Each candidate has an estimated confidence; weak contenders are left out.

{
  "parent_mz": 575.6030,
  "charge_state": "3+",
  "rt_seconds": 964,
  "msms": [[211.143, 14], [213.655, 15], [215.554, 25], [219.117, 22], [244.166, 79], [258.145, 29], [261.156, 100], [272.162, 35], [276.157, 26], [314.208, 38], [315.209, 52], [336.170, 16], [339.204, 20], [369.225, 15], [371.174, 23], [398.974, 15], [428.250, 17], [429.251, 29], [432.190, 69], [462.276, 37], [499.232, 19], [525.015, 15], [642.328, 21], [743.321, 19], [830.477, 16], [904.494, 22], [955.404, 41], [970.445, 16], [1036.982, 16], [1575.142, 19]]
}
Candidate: K[Lactyl]AC[Carbamidomethyl]PLQPDHTNDEK (40%); else something else (60%)
Fragment assignments:
mz,ion
244.166,a2
258.145,y2-H2O
272.162,b2
276.157,y2
339.204,PLQ internal
371.174,C[Carbamidomethyl]PL internal
432.190,b3
499.232,C[Carbamidomethyl]PLQ internal
642.328,b5
743.321,y6
955.404,y8

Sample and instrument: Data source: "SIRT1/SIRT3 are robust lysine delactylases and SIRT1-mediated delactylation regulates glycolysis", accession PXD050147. Origin (species): Homo sapiens. Recorded for this sample: strain: HepG2; material: cells; health: hepatoblastoma; genotype: SIRT1 knockout; extract: lysine lactylation peptide enrichment (pan anti-Kla). Protease used: trypsin. MS instrument: Q Exactive HF | fragmentation: HCD.